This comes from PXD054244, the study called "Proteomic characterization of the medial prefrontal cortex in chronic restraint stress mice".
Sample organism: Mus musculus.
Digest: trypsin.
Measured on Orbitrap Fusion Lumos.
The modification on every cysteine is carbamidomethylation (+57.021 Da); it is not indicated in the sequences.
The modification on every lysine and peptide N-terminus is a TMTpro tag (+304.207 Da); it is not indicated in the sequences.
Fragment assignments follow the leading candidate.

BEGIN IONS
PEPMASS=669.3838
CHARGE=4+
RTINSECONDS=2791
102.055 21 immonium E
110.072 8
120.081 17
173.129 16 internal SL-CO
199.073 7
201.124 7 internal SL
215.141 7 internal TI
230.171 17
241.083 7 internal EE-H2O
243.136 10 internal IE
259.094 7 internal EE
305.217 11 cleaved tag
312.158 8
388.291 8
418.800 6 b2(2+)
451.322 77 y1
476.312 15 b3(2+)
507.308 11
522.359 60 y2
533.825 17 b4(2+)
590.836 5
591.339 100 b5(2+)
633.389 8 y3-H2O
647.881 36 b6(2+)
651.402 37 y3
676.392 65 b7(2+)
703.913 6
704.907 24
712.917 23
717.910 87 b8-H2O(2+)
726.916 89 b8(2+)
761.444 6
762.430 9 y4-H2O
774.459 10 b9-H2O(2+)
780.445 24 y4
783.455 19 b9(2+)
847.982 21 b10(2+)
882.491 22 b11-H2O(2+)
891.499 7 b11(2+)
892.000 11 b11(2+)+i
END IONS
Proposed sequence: KVDDDLGTIESLEEAK [confident]
Modified residues: only the fixed ones
Elemental formula: C98[13C]21H199N21[15N]6O40
Explained intensity: 85%
Bonds covered: 14 of 15
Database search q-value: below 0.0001
Species: Mus musculus